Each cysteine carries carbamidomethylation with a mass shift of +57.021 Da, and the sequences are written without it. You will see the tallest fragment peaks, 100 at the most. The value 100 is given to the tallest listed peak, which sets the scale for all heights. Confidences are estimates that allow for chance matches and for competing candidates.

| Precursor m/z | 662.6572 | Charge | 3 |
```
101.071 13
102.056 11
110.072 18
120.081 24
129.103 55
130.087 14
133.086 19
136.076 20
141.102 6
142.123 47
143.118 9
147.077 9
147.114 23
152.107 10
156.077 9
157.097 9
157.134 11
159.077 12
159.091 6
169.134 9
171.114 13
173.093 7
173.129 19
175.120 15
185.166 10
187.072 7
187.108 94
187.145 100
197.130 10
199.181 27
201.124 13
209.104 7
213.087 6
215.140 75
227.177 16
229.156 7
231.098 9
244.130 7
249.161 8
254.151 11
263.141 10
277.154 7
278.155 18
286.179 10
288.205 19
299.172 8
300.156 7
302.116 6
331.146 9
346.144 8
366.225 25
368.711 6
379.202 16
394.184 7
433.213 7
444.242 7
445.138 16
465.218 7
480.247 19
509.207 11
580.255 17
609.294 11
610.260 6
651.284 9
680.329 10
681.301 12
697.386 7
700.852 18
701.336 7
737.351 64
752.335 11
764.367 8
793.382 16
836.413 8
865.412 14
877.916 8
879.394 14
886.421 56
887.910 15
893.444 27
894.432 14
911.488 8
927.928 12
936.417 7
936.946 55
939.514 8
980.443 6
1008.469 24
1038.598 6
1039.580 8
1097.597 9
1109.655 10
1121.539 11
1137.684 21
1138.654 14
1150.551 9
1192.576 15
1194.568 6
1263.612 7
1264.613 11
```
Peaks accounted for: a(2) at 187.145, b(2) at 215.140, y(7) at 737.351, y(19)++ at 886.421, y(1)-H2O at 129.103, y(20)++ at 936.946, y(9) at 893.444, y(10) at 1008.469, y(1) at 147.114, y(4) at 480.247, imm H at 110.072, y(14)++ at 700.852, y(2) at 278.155, y(17)++ at 793.382, y(3) at 379.202, y(12) at 1192.576, b(10) at 865.412, y(1)-NH3 at 130.087, y(20)-H2O++ at 927.928, int TG at 159.077, y(5) at 609.294, y(11) at 1121.539, imm E at 102.056, b(3)-H2O at 254.151, y(6) at 680.329, b(2)-H2O at 197.130, int ET at 231.098, b(13) at 1150.551, int GV at 157.097, y(19)-NH3++ at 877.916, y(8) at 836.413, int AH at 209.104, int GE at 187.072, int AID at 300.156, b(10)++ at 433.213, y(13) at 1263.612, int ET-H2O at 213.087
Rank 1: ITGEGGAHAAIDGVGAETTMK
Posterior probability: 99%
Modified residues: none
Molecular formula: C82H136N24O31S
Theoretical neutral mass: 1984.9524 Da
Intensity explained: 49%
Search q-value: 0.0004
Precursor neutral mass: 1984.950 Da

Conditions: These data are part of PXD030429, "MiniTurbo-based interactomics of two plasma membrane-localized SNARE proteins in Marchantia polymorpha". Biological source: Marchantia polymorpha. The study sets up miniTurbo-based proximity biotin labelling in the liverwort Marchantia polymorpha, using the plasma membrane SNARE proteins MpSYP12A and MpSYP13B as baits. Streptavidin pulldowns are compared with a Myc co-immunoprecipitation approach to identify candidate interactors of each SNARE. The proteins had been digested by trypsin. Instrument and fragmentation method: Q Exactive, HCD.